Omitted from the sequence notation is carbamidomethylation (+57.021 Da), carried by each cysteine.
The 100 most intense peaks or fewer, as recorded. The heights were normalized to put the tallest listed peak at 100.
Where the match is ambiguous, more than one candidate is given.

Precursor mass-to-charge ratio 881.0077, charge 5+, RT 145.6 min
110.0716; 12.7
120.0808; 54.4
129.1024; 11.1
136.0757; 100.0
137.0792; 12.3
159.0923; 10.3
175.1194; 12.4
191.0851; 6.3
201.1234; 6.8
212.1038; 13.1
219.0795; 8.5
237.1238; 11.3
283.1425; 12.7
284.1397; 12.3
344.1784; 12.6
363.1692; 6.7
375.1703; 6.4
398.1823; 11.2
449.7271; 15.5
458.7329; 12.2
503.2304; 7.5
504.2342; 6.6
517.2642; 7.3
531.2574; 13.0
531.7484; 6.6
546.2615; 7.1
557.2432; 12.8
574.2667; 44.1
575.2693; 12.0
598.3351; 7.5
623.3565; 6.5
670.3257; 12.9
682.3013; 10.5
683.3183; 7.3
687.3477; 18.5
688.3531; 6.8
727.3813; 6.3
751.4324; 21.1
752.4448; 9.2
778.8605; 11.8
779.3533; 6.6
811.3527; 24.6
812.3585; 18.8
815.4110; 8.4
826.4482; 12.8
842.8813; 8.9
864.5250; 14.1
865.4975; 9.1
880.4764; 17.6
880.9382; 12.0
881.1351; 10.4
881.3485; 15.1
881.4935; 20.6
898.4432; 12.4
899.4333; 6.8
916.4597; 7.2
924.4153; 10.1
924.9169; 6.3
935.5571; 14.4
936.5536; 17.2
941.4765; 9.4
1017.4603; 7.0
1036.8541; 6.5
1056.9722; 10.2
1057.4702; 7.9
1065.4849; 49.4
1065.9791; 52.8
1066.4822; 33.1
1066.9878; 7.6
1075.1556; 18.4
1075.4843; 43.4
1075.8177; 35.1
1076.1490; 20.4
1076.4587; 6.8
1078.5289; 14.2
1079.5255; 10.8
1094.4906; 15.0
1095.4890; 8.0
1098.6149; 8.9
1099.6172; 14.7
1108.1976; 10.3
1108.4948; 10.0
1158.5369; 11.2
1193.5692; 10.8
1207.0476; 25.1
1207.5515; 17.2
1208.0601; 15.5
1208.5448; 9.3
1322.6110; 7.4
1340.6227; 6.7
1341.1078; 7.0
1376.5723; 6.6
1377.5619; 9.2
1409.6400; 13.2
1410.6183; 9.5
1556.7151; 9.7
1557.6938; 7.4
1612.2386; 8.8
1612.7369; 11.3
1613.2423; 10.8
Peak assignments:
y1 +R	175.1194
y4 +YFL	598.3351
y5 +E	727.3813
y6 +V	826.4482
y7 +D	941.4765
y8 +H	1078.5289
y9 +D	1193.5692
y10 +E	1322.6110
y11 +S	1409.6400
y12 +F	1556.7151
y12 2+	778.8605
y13 2+ +Q	842.8813
y14 2+ +Y	924.4153
y17 2+ +PGQ	1065.4849
y18 2+ +W	1158.5369
y19 2+ +P	1207.0476
y25 2+	1612.2386
y25 3+	1075.1556
y26 3+ +V	1108.1976
b2 +M(ox)A	219.0795
b5 +GLN	503.2304
b6 +A	574.2667
b7 +I	687.3477
b8 +Q	815.4110
b9 +T	916.4597
y8-NH3 2+	531.2574
y17-NH3 2+	1056.9722
b3-CH4SO	212.1038
b6-NH3	557.2432
b7-CH4SO	623.3565
b7-NH3	670.3257
b9-H2O	898.4432
b9-NH3	899.4333
a2	191.0851
int PGQ	283.1425
int PW	284.1397
int QFS	363.1692
int PWN	398.1823
int PWNFHE	811.3527
imm(H)	110.0716
imm(F)	120.0808
imm(Y)	136.0757
imm(W)	159.0923
imm(Y) M+1	137.0792
b6 M+1	575.2693
b7 M+1	688.3531
int PWNFHE M+1	812.3585
y14 2+ M+1	924.9169
y17-NH3 2+ M+1	1057.4702
y17 2+ M+1	1065.9791
y17 2+ M+2	1066.4822
y17 2+ M+3	1066.9878
y25 3+ M+1	1075.4843
y25 3+ M+2	1075.8177
y25 3+ M+3	1076.1490
y8 M+1	1079.5255
y19 2+ M+1	1207.5515
y19 2+ M+2	1208.0601
y25 2+ M+1	1612.7369
y25 2+ M+2	1613.2423
Match: M(ox)AGLNAIQTYVPWNFHEPWPGQYQFSEDHDVEYFLR
Estimated confidence: 99%
Next best: nothing close
Modified residues: oxidation on M1 | Elemental formula: C205H278N50O58S | Theoretical neutral mass: 4400.0062 Da | Backbone bonds with an ion: 23 of 35 | Protein match: Beta-galactosidase (GLB1, P16278) | Protein positions: 74-109 | Taxon: Homo sapiens | Neutral mass: 4400.002 Da | Stretches of unproven order: M1-A2, G3-N5, P12-E17, P20-Q22, Y33-L35

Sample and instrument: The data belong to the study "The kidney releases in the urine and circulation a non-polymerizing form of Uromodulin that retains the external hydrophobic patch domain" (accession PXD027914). organism=Homo sapiens. The sample: material: urine; method: Orbitrap Exploris 480, FAIMS 3 compensation voltages, 180 min gradient. The sample was digested using trypsin. Fragmentation used: HCD.